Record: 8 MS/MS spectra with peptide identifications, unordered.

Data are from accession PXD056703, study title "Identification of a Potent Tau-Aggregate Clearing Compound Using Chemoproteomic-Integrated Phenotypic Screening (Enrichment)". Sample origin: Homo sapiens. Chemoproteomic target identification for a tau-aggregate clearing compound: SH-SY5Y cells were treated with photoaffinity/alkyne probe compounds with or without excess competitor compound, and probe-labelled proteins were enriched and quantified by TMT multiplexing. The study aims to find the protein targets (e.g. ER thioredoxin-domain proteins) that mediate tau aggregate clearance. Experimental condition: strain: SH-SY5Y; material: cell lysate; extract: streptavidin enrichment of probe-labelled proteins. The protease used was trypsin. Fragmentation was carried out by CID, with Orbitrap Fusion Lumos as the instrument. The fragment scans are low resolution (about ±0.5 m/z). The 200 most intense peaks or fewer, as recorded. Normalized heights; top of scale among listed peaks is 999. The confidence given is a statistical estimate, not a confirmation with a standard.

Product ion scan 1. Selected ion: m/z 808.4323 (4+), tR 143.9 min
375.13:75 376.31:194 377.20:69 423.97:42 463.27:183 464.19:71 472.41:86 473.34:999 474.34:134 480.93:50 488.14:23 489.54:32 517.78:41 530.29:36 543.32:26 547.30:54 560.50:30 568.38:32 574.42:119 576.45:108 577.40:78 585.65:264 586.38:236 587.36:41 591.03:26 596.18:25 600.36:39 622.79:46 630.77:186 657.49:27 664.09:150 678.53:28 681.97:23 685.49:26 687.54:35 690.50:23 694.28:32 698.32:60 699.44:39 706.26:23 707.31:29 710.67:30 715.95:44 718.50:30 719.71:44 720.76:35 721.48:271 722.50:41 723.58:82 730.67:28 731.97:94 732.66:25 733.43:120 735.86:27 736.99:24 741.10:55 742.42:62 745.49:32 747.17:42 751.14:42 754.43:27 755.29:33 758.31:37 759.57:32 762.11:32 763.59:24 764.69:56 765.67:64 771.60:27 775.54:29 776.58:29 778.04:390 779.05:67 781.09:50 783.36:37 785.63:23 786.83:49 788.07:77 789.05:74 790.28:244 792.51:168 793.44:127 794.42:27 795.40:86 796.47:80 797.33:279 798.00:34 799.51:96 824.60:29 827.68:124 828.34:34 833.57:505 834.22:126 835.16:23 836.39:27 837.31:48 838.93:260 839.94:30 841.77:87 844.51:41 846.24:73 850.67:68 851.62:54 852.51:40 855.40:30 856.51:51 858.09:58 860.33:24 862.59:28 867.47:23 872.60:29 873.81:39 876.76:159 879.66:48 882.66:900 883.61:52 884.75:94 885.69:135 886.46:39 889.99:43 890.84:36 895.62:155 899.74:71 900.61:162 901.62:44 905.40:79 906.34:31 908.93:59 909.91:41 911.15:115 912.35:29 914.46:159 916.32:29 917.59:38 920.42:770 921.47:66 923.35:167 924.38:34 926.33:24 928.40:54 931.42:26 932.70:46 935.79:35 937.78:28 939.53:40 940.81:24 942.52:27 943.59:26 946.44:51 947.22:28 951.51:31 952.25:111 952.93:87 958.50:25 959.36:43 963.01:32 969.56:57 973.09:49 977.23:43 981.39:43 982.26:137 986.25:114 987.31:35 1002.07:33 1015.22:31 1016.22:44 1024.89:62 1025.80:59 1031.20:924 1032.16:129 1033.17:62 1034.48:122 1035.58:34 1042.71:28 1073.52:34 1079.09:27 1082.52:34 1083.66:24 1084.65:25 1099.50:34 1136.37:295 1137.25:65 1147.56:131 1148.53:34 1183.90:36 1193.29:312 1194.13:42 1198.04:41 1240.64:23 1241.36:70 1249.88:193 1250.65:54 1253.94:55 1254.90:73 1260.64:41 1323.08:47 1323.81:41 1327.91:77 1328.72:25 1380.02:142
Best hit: [TMT6plex]-IC[Carbamidomethyl]EDSAEILDSDVLDRPLNIM[Oxidation]IPK[TMT6plex]
Probability: 99%
Formula: C134[13C]8H238N32[15N]2O46S2
Calculated mass: 3229.6980 Da
Error: +0.6 ppm
Order taken from the database: I1-S5, D10-D12, P17-L18
Peak assignments:
y1: 376.31
y1 isotope: 377.20
y2: 473.34
y2 isotope: 474.34
y3: 586.38
y3 isotope: 587.36
y9^2+: 664.09
y10^2+: 721.48
y4: 733.43
y11^2+: 778.04
y12^2+: 827.68
b5: 834.22
b5 isotope: 835.16
b13^2+: 838.93
b14^2+: 895.62
b6: 905.40
b6 isotope: 906.34
b15^2+: 952.93
y15^2+: 986.25
b16^2+: 1031.20
b7: 1034.48
b7 isotope: 1035.58
b18^2+: 1136.37
b8: 1147.56
b8 isotope: 1148.53
b19^2+: 1193.29
b20^2+: 1249.88
b9: 1260.64
b22^2+: 1380.02

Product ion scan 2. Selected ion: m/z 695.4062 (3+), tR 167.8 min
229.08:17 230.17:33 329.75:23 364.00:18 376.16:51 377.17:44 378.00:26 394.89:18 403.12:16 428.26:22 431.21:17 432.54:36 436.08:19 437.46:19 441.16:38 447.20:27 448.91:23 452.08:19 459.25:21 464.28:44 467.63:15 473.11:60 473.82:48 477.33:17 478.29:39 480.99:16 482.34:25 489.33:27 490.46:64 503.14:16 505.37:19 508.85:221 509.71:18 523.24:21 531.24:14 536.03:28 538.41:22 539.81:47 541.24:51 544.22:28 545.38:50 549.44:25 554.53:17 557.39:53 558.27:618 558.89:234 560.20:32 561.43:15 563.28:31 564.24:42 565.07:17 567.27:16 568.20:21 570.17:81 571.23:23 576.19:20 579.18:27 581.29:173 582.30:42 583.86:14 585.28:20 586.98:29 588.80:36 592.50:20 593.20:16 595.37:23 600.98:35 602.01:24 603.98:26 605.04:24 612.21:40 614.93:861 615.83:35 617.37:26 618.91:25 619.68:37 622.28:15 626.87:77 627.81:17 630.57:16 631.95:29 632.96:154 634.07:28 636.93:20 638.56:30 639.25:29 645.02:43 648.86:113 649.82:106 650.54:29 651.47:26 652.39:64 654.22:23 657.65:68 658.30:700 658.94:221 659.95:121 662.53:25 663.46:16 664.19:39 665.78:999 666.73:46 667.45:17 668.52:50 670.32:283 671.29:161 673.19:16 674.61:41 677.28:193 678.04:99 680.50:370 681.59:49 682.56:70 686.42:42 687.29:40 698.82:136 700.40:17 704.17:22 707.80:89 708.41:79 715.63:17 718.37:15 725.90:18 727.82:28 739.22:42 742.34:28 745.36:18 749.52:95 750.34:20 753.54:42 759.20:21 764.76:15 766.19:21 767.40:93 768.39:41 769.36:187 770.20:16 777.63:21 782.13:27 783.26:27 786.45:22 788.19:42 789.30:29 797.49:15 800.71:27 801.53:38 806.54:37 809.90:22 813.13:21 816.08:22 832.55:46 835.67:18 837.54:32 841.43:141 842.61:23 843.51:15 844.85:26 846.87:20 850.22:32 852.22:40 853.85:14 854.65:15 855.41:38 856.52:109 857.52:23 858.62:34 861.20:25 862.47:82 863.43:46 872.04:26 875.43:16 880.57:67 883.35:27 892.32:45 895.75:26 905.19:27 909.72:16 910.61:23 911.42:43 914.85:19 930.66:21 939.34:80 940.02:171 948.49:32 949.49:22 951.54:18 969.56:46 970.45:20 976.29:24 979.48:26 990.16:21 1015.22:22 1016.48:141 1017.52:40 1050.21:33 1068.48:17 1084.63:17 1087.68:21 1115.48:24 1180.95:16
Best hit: [TMT6plex]-IEVSTDAAVLSVPAVTLVA
Probability: 90%
Formula: C91[13C]4H163N20[15N]O30
Calculated mass: 2083.1979 Da
Error: -0.6 ppm
Order taken from the database: I1-A8, P13-V15, T16-A19
Peak assignments:
b8^2+: 508.85
b9^2+: 558.27
b10^2+: 614.93
b4 or b11^2+: 658.30
y7: 670.32
y7 isotope: 671.29
b12-H2O^2+: 698.82
b12^2+: 707.80
y8: 769.36
y8 isotope: 770.20
b15^2+: 841.43
y9: 856.52
y9 isotope: 857.52
b17-H2O^2+ or b17-NH3^2+: 940.02
y10: 969.56
y10 isotope: 970.45
b8: 1016.48
b8 isotope: 1017.52
b9: 1115.48

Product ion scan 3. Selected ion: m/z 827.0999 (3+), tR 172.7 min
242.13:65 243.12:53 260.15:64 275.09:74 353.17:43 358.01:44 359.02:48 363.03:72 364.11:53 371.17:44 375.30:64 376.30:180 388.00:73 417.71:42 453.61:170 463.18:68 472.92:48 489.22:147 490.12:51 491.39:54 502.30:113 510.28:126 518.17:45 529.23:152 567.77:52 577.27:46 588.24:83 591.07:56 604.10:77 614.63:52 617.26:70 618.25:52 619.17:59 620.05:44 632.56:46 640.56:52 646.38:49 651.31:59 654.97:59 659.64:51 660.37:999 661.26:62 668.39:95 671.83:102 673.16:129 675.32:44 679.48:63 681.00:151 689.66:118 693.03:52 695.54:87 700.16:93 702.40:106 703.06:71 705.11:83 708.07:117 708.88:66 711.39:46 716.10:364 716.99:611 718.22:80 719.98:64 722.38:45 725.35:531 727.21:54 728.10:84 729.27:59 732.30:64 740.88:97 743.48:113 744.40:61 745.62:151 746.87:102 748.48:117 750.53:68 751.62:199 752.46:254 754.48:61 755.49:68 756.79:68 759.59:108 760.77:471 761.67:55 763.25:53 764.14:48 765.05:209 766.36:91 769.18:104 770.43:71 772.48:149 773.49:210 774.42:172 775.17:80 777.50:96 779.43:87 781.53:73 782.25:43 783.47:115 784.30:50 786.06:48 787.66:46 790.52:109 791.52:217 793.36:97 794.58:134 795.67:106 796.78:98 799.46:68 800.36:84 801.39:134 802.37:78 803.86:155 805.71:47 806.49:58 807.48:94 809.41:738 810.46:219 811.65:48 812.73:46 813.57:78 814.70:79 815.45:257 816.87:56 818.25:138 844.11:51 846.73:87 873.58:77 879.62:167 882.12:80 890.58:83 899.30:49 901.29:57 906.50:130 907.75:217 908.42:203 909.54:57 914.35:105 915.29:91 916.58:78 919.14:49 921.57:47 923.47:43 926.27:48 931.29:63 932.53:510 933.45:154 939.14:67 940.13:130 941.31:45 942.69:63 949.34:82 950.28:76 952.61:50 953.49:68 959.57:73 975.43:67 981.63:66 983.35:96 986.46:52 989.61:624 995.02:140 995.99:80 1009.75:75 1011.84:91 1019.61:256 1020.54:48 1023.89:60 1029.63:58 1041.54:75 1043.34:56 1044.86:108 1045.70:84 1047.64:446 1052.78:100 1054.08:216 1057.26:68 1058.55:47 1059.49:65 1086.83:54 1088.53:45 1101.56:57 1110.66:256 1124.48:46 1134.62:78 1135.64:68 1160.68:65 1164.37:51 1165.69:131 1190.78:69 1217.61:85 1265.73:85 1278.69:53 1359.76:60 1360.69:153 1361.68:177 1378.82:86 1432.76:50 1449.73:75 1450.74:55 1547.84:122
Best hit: [TMT6plex]-ESSLM[Oxidation]LLDQGLDPLGYEIQL
Probability: 90%
Formula: C107[13C]4H180N23[15N]O37S
Calculated mass: 2478.2766 Da
Error: +0.5 ppm
Order taken from the database: E1-L4, P13-L14, G15-Y16, Q19-L20
Peak assignments:
y2: 260.15
y4: 502.30
b4: 646.38
b10^2+: 660.37
b11-H2O^2+: 708.07
b11^2+: 716.99
y6: 722.38
b5: 793.36
b14^2+: 879.62
b6: 906.50
y8: 932.53
y8 isotope: 933.45
b16^2+: 989.61
b7: 1019.61
b7 isotope: 1020.54
y9: 1047.64
b17^2+: 1054.08
b18^2+: 1110.66
b8: 1134.62
b8 isotope: 1135.64
y10: 1160.68
y11: 1217.61
b11: 1432.76
b12: 1547.84

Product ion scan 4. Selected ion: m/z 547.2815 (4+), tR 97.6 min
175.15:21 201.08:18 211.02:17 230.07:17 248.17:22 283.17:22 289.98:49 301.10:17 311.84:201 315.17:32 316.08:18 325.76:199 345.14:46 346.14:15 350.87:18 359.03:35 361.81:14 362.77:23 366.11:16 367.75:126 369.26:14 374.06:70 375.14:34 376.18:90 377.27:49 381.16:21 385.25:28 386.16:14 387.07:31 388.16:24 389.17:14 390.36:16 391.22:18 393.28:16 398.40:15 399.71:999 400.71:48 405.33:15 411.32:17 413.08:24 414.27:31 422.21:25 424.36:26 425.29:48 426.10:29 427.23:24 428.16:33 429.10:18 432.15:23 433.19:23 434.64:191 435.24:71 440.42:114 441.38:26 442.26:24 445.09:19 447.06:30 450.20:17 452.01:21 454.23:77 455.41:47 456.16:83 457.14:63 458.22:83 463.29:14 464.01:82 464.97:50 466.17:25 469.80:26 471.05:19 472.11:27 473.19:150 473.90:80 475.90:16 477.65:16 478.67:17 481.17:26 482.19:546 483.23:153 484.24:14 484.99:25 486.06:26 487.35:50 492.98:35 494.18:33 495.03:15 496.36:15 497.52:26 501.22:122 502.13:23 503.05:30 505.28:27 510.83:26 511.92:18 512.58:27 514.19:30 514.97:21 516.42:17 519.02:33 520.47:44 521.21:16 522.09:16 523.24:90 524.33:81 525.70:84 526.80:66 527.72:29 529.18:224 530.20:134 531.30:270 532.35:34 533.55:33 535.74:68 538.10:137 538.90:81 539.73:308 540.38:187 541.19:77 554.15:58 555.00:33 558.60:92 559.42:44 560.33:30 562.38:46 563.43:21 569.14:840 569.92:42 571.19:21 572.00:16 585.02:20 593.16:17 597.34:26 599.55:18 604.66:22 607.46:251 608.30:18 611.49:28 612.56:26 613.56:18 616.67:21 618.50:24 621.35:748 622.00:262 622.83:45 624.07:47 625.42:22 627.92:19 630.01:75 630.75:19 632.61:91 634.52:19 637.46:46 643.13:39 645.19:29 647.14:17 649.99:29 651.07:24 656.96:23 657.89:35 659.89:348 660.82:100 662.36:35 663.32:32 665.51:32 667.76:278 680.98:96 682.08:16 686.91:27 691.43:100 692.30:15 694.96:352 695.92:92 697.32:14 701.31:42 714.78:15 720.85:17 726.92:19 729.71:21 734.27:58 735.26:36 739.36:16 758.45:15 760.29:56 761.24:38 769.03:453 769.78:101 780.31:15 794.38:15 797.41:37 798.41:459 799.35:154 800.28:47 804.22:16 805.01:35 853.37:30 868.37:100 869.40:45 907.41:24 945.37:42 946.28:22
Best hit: [TMT6plex]-DHPAFAPLYFPM[Oxidation]ELHR
Probability: 99%
Formula: C100[13C]4H149N24[15N]O25S
Calculated mass: 2185.0982 Da
Error: -0.6 ppm
Order taken from the database: P3-A4, P7-L8, M12-E13, L14-H15
Peak assignments:
y1: 175.15
b4^2+: 325.76
b1: 345.14
y3: 425.29
y10^3+: 440.42
y7^2+: 473.19
b2: 482.19
b2 isotope: 483.23
b8^2+: 539.73
y14^3+: 569.14
b9^2+: 621.35
y10^2+: 659.89
b10^2+: 694.96
y5: 701.31
y12^2+: 769.03
b5: 797.41
y6: 798.41
y6 isotope: 799.35
b6: 868.37
b6 isotope: 869.40
y7: 945.37
y7 isotope: 946.28

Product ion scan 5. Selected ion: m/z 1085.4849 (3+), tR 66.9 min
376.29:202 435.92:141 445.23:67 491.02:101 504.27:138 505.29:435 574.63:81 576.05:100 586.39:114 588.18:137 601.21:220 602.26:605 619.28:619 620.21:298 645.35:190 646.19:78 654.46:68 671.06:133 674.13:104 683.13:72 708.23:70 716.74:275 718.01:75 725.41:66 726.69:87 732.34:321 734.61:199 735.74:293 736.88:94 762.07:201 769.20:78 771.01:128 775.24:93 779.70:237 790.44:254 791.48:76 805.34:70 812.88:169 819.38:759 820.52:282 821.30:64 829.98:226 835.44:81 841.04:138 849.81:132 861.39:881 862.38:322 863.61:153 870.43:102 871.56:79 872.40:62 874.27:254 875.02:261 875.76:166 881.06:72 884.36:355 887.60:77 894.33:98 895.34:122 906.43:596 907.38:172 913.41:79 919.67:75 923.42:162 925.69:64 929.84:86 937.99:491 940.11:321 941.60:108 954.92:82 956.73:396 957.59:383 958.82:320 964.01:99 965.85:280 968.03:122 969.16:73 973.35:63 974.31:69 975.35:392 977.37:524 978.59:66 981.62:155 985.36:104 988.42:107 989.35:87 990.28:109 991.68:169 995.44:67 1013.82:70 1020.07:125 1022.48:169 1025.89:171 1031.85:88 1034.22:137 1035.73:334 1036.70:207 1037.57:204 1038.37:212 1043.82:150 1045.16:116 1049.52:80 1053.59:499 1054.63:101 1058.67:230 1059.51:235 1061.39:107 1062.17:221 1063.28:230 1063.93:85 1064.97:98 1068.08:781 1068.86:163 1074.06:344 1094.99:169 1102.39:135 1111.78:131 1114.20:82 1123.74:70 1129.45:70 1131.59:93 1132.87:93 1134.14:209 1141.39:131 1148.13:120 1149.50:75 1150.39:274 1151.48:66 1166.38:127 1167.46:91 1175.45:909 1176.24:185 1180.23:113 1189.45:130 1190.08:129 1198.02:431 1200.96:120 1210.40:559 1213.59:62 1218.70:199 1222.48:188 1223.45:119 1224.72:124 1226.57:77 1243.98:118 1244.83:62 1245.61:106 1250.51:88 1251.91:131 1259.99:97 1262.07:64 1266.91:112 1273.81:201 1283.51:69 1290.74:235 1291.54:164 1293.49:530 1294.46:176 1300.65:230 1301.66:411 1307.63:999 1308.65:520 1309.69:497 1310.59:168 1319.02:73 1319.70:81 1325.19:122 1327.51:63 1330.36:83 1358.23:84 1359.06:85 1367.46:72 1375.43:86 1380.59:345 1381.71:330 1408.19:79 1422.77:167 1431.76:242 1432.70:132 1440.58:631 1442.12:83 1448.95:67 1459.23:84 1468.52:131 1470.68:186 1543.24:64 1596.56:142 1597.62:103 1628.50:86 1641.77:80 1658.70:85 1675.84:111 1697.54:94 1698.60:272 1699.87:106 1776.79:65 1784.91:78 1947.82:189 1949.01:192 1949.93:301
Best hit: [TMT6plex]-DQEC[Carbamidomethyl]VNSC[Carbamidomethyl]ASSETSYGTNESSLNEK[TMT6plex]
Probability: 99%
Formula: C124[13C]8H210N34[15N]2O55S2
Calculated mass: 3253.4393 Da
Error: -2.0 ppm
Order taken from the database: D1-E3, C4-V5, S7-C8, T13-S14, N18-E19
Peak assignments:
y1: 376.29
a2: 445.23
y2: 505.29
b3: 602.26
y3: 619.28
y3 isotope: 620.21
y10^2+: 654.46
y4: 732.34
y5: 819.38
y5 isotope: 820.52
y13^2+: 829.98
b5: 861.39
b5 isotope: 862.38
y14^2+: 894.33
y6: 906.43
y6 isotope: 907.38
y15^2+: 937.99
b15^2+: 974.31
b6: 975.35
y16^2+: 981.62
b17^2+: 1053.59
y8: 1149.50
b19^2+: 1175.45
y20^2+: 1198.02
b20^2+: 1218.70
b8: 1222.48
b8 isotope: 1223.45
y9: 1250.51
b21^2+: 1262.07
b9: 1293.49
b9 isotope: 1294.46
y10: 1307.63
y10 isotope: 1308.65
y22^2+: 1327.51
b23^2+: 1375.43
b10: 1380.59
b10 isotope: 1381.71
b24^2+: 1440.58
y11: 1470.68
b12: 1596.56
b12 isotope: 1597.62
y13: 1658.70
b15: 1947.82
b15 isotope: 1949.01

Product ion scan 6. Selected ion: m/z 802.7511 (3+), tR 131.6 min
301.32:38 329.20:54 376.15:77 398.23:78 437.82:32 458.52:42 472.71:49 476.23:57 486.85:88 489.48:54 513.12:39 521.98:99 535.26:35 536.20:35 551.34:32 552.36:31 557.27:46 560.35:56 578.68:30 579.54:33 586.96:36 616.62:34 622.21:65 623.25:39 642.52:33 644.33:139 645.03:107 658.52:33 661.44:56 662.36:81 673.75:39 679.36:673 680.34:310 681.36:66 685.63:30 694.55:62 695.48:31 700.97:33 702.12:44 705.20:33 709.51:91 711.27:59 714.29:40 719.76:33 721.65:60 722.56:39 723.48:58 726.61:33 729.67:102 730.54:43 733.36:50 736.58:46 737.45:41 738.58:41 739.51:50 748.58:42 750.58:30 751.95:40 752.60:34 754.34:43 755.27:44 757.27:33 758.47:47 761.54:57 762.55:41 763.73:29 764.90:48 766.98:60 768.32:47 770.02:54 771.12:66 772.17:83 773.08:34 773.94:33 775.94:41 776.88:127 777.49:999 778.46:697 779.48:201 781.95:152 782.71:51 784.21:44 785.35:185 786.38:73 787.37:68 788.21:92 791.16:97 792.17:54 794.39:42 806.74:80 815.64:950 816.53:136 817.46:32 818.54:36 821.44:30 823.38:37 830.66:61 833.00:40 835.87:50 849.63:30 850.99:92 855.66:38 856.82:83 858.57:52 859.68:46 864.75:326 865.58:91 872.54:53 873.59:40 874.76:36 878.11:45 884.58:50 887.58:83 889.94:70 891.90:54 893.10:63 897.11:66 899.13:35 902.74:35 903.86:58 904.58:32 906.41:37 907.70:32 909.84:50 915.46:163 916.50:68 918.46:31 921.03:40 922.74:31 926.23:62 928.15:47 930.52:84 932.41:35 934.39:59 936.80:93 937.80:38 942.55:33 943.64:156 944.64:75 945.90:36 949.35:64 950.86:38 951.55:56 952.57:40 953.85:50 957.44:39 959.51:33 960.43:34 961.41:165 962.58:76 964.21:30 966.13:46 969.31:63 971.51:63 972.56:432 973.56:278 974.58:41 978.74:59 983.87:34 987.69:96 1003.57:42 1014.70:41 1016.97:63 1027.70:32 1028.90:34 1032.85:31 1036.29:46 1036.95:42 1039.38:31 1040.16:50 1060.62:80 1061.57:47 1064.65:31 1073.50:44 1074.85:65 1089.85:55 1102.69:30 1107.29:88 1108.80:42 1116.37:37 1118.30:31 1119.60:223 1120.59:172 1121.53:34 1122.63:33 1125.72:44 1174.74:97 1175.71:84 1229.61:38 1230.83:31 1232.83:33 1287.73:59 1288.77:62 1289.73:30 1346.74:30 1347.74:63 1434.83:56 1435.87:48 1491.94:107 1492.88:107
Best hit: [TMT6plex]-VFWDPSVNLFGHVGSTTASR
Probability: 99%
Formula: C107[13C]4H165N28[15N]O31
Calculated mass: 2405.2331 Da
Error: -0.7 ppm
Order taken from the database: F2-D4, P5-S6, G14-S15, T16-R20
Peak assignments:
a1: 301.32
b1: 329.20
y10^2+: 486.85
b3 or y7-NH3: 662.36
y7: 679.36
y7 isotope: 680.34
b4: 777.49
y8: 778.46
y8 isotope: 779.48
y16^2+: 815.64
b13^2+: 864.75
y9: 915.46
y9 isotope: 916.50
b15^2+: 936.80
b6: 961.41
b6 isotope: 962.58
y10: 972.56
y10 isotope: 973.56
b7: 1060.62
b7 isotope: 1061.57
y11: 1119.60
y11 isotope: 1120.59
b8: 1174.74
b8 isotope: 1175.71
b9: 1287.73
y13: 1346.74
b10: 1434.83
b10 isotope: 1435.87
b11: 1491.94
b11 isotope: 1492.88

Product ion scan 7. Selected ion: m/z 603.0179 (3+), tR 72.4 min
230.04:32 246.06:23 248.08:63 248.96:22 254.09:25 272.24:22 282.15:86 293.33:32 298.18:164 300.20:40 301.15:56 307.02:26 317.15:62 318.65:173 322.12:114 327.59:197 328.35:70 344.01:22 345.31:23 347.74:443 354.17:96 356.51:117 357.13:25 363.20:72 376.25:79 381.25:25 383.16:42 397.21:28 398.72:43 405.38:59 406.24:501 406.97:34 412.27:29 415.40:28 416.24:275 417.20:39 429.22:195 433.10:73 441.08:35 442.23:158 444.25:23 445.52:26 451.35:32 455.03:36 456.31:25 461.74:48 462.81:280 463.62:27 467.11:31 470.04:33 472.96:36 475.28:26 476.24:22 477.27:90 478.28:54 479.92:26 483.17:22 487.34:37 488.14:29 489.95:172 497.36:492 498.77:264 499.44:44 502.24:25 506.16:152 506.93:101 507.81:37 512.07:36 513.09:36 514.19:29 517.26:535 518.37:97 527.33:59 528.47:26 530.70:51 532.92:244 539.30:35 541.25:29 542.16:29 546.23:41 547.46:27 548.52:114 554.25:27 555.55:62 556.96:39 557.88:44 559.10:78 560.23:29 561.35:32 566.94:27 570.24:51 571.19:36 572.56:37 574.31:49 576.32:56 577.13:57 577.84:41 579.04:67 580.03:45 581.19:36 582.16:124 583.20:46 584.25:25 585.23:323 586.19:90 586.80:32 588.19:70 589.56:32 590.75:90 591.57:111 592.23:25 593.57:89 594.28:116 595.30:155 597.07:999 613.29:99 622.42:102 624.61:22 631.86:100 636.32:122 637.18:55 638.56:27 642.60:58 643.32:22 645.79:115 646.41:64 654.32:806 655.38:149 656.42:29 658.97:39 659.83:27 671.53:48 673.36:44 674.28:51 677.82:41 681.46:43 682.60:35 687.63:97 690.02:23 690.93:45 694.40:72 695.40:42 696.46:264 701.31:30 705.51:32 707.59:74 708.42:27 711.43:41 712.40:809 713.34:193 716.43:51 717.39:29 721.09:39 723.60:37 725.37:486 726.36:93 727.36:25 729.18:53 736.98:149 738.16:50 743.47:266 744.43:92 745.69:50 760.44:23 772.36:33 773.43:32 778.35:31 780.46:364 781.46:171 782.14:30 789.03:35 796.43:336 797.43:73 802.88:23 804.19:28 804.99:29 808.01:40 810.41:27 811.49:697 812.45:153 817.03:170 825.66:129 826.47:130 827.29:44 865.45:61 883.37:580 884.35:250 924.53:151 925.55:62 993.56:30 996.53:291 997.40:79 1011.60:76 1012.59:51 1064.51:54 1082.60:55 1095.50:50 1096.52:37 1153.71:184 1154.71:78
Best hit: [TMT6plex]-AQPSVVLSAAHTVAAR
Probability: 99%
Formula: C76[13C]4H136N23[15N]O23
Calculated mass: 1806.0315 Da
Error: +0.2 ppm
Order taken from the database: P3-S4
Peak assignments:
b1: 301.15
y3: 317.15
b6^2+: 406.24
y4: 416.24
y4 isotope: 417.20
b2: 429.22
y9^2+: 442.23
b8-H2O^2+: 497.36
y10^2+: 498.77
y5: 517.26
y5 isotope: 518.37
b9-H2O^2+: 532.92
y11^2+: 548.52
b4-H2O: 595.30
prec-H2O^3+: 597.07
b4: 613.29
y6-H2O: 636.32
y6-H2O isotope: 637.18
b11^2+: 645.79
y6: 654.32
y6 isotope: 655.38
b12^2+: 696.46
b5: 712.40
b5 isotope: 713.34
y7: 725.37
y7 isotope: 726.36
b13-H2O^2+: 736.98
y8: 796.43
y8 isotope: 797.43
b6: 811.49
b6 isotope: 812.45
b15^2+: 817.03
y9: 883.37
y9 isotope: 884.35
b7: 924.53
b7 isotope: 925.55
y10: 996.53
y10 isotope: 997.40
b8: 1011.60
b8 isotope: 1012.59
b9: 1082.60
b10: 1153.71
b10 isotope: 1154.71

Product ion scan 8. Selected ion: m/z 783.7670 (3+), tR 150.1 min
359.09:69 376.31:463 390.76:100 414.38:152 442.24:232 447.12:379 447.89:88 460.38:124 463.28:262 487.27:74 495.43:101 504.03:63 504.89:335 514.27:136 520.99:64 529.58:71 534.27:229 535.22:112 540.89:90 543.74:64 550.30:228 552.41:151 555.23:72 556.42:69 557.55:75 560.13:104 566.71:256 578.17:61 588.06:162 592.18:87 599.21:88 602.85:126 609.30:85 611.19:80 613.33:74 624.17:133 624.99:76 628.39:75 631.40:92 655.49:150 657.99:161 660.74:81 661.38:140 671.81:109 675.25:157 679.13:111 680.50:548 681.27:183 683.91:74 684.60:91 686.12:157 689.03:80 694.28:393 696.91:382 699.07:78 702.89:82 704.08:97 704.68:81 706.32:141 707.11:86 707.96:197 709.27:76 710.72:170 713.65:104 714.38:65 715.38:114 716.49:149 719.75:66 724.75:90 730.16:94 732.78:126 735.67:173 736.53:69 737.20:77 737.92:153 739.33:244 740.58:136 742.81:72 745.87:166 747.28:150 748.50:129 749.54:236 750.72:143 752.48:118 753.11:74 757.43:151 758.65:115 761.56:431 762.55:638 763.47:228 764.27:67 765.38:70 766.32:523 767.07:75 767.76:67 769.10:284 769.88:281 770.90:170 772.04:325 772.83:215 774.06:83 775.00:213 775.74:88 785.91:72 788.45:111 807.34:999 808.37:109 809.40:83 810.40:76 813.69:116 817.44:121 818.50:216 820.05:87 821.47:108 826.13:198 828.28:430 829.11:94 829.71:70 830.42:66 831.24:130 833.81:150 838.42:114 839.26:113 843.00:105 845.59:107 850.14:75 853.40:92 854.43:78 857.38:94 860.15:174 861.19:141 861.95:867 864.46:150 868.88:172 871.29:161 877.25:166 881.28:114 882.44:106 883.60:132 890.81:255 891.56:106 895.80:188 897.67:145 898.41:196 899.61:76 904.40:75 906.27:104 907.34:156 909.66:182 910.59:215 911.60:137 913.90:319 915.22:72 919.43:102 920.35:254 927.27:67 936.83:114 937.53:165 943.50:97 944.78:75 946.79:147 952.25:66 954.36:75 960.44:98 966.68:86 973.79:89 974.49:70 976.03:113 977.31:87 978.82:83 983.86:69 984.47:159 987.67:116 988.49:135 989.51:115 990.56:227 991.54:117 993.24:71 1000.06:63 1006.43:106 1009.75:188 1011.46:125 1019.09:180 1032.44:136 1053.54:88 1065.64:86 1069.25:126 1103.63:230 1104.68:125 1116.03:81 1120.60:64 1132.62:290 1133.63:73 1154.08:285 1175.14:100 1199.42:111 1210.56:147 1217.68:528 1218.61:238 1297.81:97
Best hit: [TMT6plex]-SLIDNFALNPDILC[Carbamidomethyl]SAK[TMT6plex]
Probability: 99%
Formula: C99[13C]8H175N23[15N]2O31S
Calculated mass: 2348.2816 Da
Error: -1.0 ppm
Order taken from the database: S1-L2, I3-F6, P10-D11
Peak assignments:
y1: 376.31
y2: 447.12
y3: 534.27
b8^2+: 552.41
y10^2+: 680.50
y4: 694.28
b12^2+: 772.04
y5: 807.34
y5 isotope: 808.37
b13^2+: 828.28
b6: 919.43
y6: 920.35
y15^2+: 960.44
b7: 990.56
b7 isotope: 991.54
b8: 1103.63
b8 isotope: 1104.68
y8: 1132.62
y8 isotope: 1133.63
b9: 1217.68
b9 isotope: 1218.61